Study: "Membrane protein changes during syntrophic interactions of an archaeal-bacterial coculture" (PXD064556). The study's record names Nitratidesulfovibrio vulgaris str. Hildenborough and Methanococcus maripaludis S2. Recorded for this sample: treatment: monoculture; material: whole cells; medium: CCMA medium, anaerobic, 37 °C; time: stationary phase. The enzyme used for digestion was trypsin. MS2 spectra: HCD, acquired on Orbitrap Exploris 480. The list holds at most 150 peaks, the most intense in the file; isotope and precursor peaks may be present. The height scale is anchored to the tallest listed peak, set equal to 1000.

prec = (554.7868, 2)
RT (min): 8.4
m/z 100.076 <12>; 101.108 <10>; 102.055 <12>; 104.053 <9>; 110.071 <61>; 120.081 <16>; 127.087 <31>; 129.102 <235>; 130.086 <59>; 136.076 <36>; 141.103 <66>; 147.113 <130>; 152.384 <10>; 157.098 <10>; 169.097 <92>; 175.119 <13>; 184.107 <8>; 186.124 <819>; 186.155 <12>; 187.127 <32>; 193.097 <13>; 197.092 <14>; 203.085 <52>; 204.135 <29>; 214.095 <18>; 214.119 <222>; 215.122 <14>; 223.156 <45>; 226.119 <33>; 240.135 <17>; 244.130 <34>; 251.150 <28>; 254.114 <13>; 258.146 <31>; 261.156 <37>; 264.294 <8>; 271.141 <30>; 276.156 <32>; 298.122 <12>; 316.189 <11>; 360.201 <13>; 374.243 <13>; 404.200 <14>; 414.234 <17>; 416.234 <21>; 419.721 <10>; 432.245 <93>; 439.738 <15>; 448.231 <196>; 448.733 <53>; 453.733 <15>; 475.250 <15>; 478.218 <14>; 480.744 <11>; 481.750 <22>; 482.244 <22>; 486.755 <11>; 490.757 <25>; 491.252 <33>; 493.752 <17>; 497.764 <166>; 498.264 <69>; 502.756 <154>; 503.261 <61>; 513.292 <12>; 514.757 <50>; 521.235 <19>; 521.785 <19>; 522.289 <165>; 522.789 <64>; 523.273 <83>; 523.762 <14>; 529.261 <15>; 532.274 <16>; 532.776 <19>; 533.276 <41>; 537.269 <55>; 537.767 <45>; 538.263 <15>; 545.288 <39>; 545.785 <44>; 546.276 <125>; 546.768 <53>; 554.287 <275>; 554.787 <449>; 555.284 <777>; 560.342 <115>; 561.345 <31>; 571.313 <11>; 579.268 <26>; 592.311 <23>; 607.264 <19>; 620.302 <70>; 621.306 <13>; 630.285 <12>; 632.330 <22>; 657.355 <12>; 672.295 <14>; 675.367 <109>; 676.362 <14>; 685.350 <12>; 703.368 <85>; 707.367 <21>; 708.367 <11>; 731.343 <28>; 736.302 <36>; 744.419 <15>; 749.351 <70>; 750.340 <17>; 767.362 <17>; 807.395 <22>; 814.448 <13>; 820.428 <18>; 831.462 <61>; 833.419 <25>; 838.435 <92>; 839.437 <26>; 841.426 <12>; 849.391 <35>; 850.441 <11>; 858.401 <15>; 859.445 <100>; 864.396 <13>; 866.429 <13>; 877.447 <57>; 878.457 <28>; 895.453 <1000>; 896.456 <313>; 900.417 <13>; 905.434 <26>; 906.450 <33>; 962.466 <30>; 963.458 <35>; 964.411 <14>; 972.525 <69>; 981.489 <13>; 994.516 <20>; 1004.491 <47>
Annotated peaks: 101.108 is imm K, 102.055 is imm E, 129.102 is y1-H2O+, 130.086 is y1-NH3+, 136.076 is imm Y, 147.113 is y1+, 157.098 is int(VG), 186.124 is a2+, 187.127 is a2+ 13C, 197.092 is b2-NH3+, 214.119 is b2+, 215.122 is b2+ 13C, 244.130 is int(DK), 254.114 is b3-NH3+, 258.146 is y2-H2O+, 271.141 is b3+, 276.156 is y2+, 414.234 is y4-H2O+, 419.721 is y7++, 432.245 is y4+, 448.231 is y8++, 448.733 is y8++ 13C, 497.764 is y9++, 498.264 is y9++ 13C, 545.785 is prec-H2O++, 546.276 is prec-NH3++, 554.787 is prec++, 560.342 is y5+, 561.345 is y5+ 13C, 657.355 is y6-H2O+, 675.367 is y6+, 820.428 is y7-H2O+, 833.419 is b8+, 838.435 is y7+, 839.437 is y7+ 13C, 877.447 is y8-H2O+, 878.457 is y8-H2O+ 13C, 895.453 is y8+, 896.456 is y8+ 13C, 962.466 is b9+, 994.516 is y9+
Possible peptides:
1. NVGYDKGVEK (prob. 0.99)
Modified residues: none | Chemical formula: C48H77N13O17 | Calculated monoisotopic mass: 1107.5560 Da | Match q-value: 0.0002 | Organism: Methanococcus maripaludis | Neutral mass: 1107.559 Da | Residues whose order the peaks leave open: G7-V8
Looks chimeric with: M(+15.99)MKAEELNK [z=2] - 261.156 is y2+, 374.243 is y3+, 478.218 is b4+, 632.330 is y5+, 703.368 is y6+, 736.302 is b6+, 831.462 is y7+, 849.391 is b7+